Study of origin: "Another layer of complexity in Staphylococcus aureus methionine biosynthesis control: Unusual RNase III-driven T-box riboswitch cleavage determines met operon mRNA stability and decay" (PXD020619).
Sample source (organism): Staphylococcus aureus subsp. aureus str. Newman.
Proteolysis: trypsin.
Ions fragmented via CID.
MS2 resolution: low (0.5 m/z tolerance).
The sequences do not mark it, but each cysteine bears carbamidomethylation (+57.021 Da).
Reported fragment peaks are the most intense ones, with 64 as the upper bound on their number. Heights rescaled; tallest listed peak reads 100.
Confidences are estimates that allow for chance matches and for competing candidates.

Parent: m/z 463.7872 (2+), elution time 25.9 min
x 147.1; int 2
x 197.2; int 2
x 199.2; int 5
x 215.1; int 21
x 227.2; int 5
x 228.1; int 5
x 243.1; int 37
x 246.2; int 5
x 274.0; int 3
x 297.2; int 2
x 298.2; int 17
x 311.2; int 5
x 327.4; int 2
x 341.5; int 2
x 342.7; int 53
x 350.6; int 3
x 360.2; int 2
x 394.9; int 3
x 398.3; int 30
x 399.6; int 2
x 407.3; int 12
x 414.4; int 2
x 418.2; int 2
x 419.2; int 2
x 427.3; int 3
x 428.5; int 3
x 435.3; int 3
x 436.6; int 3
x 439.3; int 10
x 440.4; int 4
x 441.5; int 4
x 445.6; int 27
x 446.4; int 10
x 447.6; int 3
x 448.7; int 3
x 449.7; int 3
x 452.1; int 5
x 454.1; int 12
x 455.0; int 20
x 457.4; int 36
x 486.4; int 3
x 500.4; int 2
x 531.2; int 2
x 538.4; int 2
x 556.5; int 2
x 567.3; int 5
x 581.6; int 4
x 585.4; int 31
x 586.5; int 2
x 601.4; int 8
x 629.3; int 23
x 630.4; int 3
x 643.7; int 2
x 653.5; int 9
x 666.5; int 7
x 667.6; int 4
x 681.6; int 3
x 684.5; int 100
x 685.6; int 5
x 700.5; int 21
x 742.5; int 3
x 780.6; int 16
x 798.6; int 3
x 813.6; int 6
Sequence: LEVKPNVK
Confidence: 0.99
Modifications: none | Chemical formula: C42H75N11O12 | Monoisotopic mass: 925.5597 Da | Error: +0.2 ppm | Matched intensity: 63% | Cleavages seen: 6 of 7 | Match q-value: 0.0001 | Protein's organism: Staphylococcus aureus | Measured neutral mass: 925.560 Da
Marked peaks: 684.5 -> y6 | 342.7 -> y6^2 | 243.1 -> b2 | 457.4 -> y4 | 585.4 -> y5 | 398.3 -> y7-H2O^2 | 215.1 -> a2 | 455.0 -> p-H2O^2 | 780.6 -> b7 | 407.3 -> y7^2 | 439.3 -> y4-H2O | 653.5 -> a6 | 666.5 -> y6-H2O | 813.6 -> y7 | 685.6 -> y6 isotope | 246.2 -> y2 | 147.1 -> y1 | 586.5 -> y5 isotope